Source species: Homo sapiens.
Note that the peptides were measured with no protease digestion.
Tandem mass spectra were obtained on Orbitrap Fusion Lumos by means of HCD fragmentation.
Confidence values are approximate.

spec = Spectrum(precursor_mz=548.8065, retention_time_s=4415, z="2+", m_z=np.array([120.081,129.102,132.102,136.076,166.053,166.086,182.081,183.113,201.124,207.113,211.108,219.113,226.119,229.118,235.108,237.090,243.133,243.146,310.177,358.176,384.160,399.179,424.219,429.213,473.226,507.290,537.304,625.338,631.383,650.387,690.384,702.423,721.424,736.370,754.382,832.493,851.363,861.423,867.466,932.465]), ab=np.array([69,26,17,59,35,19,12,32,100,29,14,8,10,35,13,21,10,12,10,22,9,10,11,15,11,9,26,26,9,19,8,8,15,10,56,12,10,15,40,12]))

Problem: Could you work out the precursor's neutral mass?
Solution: Taking the proton mass 1.00728 off the m/z and then multiplying by 2 gives 1095.598 Da.

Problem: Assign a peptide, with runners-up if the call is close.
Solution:
1. EVFAILNKY	99%

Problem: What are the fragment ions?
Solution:
mz,ion
120.081,imm F
136.076,imm Y
182.081,y1
201.124,a2
211.108,b2-18
219.113,internal FA
229.118,b2
243.146,internal NK
310.177,y2
358.176,b3-18
424.219,y3
429.213,b4-18
537.304,y4
650.387,y5
721.424,y6

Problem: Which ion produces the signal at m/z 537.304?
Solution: The signal at m/z 537.304 corresponds to y4, namely the last 4 residues (LNKY), charge 1+.

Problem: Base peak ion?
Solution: m/z 201.124 is assigned as a2, that is, the first 2 residues (EV), charge 1+, minus CO.